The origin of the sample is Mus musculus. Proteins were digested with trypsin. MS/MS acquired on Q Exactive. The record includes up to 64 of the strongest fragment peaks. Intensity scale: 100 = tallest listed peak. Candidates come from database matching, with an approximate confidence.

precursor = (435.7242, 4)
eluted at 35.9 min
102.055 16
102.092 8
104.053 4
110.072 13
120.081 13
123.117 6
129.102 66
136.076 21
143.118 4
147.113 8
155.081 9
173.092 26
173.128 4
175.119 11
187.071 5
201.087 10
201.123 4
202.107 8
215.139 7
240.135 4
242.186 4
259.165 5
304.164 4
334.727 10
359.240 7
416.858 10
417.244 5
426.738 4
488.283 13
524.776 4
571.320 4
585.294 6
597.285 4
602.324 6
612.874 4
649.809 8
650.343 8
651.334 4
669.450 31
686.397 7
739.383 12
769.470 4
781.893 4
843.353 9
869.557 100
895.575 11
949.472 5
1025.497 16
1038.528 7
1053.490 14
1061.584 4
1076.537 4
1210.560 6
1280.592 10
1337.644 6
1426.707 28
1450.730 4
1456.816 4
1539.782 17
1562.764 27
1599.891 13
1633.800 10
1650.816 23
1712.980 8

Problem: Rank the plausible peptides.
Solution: AEIKEMGEIHRELNA
ID confidence: secure, 99%

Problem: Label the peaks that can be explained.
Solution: imm. E = 102.055; imm. M = 104.053; imm. H = 110.072; a2 = 173.092; y2-NH3 = 187.071; b2 = 201.087; y7++ = 426.738; y10++ = 585.294; y5 = 602.324; y11++ = 649.809; y6 = 739.383; y9 = 1038.528; y11-H2O = 1280.592; y12 = 1426.707; y13 = 1539.782; b14-NH3 = 1633.800; b14 = 1650.816

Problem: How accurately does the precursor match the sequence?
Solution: The calculated value is m/z 435.7241, and the resulting error is +0.3 ppm.

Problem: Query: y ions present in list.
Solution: y5, y6, y7, y9, y10, y11, y12 and y13.